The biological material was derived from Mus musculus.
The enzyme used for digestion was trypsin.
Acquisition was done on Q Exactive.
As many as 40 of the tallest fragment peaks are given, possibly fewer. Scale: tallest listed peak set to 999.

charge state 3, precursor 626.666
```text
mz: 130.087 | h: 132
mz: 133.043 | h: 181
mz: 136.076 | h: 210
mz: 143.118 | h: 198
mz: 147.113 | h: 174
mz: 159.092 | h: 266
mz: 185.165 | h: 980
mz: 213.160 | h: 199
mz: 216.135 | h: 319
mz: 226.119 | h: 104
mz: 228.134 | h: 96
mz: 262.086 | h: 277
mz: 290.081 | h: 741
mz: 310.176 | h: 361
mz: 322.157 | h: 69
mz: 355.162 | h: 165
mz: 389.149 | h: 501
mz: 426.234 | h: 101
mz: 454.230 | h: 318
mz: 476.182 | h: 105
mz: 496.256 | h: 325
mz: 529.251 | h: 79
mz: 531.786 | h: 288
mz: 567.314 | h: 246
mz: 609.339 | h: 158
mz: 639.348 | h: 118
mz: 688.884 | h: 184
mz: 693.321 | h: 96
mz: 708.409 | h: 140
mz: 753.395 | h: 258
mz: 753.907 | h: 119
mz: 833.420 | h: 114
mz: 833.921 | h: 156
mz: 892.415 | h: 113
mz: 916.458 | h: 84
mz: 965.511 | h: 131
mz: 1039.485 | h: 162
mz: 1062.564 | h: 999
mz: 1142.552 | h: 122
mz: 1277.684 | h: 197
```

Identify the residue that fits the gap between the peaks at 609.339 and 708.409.
The gap is 99.070, which matches valine (V), residue mass 99.068.

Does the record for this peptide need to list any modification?
Yes. To be listed: carbamidomethylation on C3.

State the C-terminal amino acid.
Residue: lysine (K).

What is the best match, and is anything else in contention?
1. LVC[Carbamidomethyl]EVSKPGAEVIWYK, almost certain

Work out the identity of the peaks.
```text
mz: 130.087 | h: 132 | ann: y1-NH3+
mz: 133.043 | h: 181 | ann: immonium C(cam)
mz: 136.076 | h: 210 | ann: immonium Y
mz: 143.118 | h: 198 | ann: n/a
mz: 147.113 | h: 174 | ann: y1+
mz: 159.092 | h: 266 | ann: immonium W
mz: 185.165 | h: 980 | ann: a2+
mz: 213.160 | h: 199 | ann: b2+
mz: 216.135 | h: 319 | ann: internal SK
mz: 226.119 | h: 104 | ann: internal PGA
mz: 228.134 | h: 96 | ann: n/a
mz: 262.086 | h: 277 | ann: internal C[Carbamidomethyl]E-CO
mz: 290.081 | h: 741 | ann: internal C[Carbamidomethyl]E
mz: 310.176 | h: 361 | ann: y2+
mz: 322.157 | h: 69 | ann: n/a
mz: 355.162 | h: 165 | ann: internal PGAE
mz: 389.149 | h: 501 | ann: internal VC[Carbamidomethyl]E
mz: 426.234 | h: 101 | ann: n/a
mz: 454.230 | h: 318 | ann: internal PGAEV
mz: 476.182 | h: 105 | ann: internal C[Carbamidomethyl]EVS
mz: 496.256 | h: 325 | ann: y3+
mz: 529.251 | h: 79 | ann: n/a
mz: 531.786 | h: 288 | ann: y9++
mz: 567.314 | h: 246 | ann: internal PGAEVI
mz: 609.339 | h: 158 | ann: y4+
mz: 639.348 | h: 118 | ann: y11++
mz: 688.884 | h: 184 | ann: y12++
mz: 693.321 | h: 96 | ann: n/a
mz: 708.409 | h: 140 | ann: y5+
mz: 753.395 | h: 258 | ann: n/a
mz: 753.907 | h: 119 | ann: n/a
mz: 833.420 | h: 114 | ann: y14++
mz: 833.921 | h: 156 | ann: y14++ iso1
mz: 892.415 | h: 113 | ann: n/a
mz: 916.458 | h: 84 | ann: n/a
mz: 965.511 | h: 131 | ann: y8+
mz: 1039.485 | h: 162 | ann: n/a
mz: 1062.564 | h: 999 | ann: y9+
mz: 1142.552 | h: 122 | ann: n/a
mz: 1277.684 | h: 197 | ann: y11+
```

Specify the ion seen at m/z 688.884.
The signal at m/z 688.884 corresponds to y12++, namely the last 12 residues (VSKPGAEVIWYK), charge 2+.

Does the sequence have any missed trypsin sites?
Count: 0.